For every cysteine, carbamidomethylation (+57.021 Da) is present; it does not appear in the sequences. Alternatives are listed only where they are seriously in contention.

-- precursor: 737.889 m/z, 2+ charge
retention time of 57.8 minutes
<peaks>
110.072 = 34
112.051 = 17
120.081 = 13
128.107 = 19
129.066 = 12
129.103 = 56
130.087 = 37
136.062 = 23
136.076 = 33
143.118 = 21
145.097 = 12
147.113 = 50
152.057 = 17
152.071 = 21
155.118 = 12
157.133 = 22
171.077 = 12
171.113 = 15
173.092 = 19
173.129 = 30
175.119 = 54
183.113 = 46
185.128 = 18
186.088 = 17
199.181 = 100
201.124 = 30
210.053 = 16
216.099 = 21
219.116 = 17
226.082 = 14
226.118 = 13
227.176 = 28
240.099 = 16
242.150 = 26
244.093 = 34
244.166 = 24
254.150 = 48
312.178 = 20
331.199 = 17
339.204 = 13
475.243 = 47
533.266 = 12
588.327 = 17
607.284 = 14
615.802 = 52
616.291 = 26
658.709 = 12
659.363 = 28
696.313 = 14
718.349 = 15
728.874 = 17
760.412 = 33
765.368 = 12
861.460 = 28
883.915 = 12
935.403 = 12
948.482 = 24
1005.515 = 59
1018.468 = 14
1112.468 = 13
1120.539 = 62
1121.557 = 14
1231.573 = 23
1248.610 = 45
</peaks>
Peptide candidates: {"LIQDGSTTAIYHR": "near certain, 99%"}
Mods: none
Formula: C64H103N19O21
Calculated monoisotopic mass: 1473.7576 Da
Matched intensity: 52%
Cleavages seen: 11 of 12
Protein match: Phosphatidate cytidylyltransferase, mitochondrial (Y71F9B.2, Q9N4G7)
Species: Caenorhabditis elegans
Fragment ions: 175.119 y(1), 312.178 y(2), 475.243 y(3), 588.327 y(4), 659.363 y(5), 760.412 y(6), 861.460 y(7), 948.482 y(8), 1005.515 y(9), 1120.539 y(10), 1248.610 y(11), 227.176 b(2), 1231.573 y(11)-NH3, 615.802 y(11)-H2O^2, 616.291 y(11)-NH3^2, 199.181 a(2), 145.097 int TA-CO, 157.133 int AI-CO, 173.092 int TA, 185.128 int AI, 216.099 int QD-CO, 242.150 int IQ, 244.093 int QD, 110.072 immonium H, 136.076 immonium Y

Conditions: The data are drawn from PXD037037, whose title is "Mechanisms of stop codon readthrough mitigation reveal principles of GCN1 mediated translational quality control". Species listed for the study: Caenorhabditis elegans and Homo sapiens. Digestion was done with trypsin. Run on Q Exactive HF, fragmented with HCD.